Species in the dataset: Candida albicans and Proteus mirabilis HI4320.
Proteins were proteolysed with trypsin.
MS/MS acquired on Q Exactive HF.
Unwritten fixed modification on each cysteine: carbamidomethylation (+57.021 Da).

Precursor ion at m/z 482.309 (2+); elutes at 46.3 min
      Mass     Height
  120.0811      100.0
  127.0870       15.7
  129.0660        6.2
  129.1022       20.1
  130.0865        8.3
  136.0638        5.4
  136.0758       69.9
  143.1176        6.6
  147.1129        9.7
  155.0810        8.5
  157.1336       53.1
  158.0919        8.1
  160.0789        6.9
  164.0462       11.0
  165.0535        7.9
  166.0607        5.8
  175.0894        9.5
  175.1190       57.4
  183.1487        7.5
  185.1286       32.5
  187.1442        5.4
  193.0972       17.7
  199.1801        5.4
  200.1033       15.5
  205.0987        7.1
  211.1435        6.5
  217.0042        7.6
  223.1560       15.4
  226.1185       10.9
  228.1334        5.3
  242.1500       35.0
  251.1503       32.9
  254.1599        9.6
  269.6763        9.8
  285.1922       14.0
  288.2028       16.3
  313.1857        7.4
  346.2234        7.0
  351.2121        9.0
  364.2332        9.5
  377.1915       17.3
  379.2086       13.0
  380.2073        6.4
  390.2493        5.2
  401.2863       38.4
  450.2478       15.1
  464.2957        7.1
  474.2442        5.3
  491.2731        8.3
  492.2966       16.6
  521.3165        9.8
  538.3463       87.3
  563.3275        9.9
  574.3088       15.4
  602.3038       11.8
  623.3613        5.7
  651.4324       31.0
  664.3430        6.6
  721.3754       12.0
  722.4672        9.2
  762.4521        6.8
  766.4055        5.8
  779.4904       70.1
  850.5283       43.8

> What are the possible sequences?
LAGAIHLLR
Assignment confidence: secure, 99%

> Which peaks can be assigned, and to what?
129.0660: AG internal
157.1336: a2
158.0919: y1-NH3
175.1190: y1
185.1286: b2
200.1033: AGA internal
223.1560: IH-CO internal
242.1500: b3
251.1503: IH internal
269.6763: y4(2+)
285.1922: a4
288.2028: y2
313.1857: b4
364.2332: IHL internal
379.2086: GAIH internal
390.2493: y7(2+)
401.2863: y3
521.3165: y4-NH3
538.3463: y4
563.3275: b6
651.4324: y5
722.4672: y6
779.4904: y7
850.5283: y8

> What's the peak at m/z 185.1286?
m/z 185.1286 is b2: the first 2 residues (LA), charge 1+.

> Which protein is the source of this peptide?
AraC-family transcriptional regulator (PMI1597, B4EYB1, Proteus mirabilis), residues 62 to 70.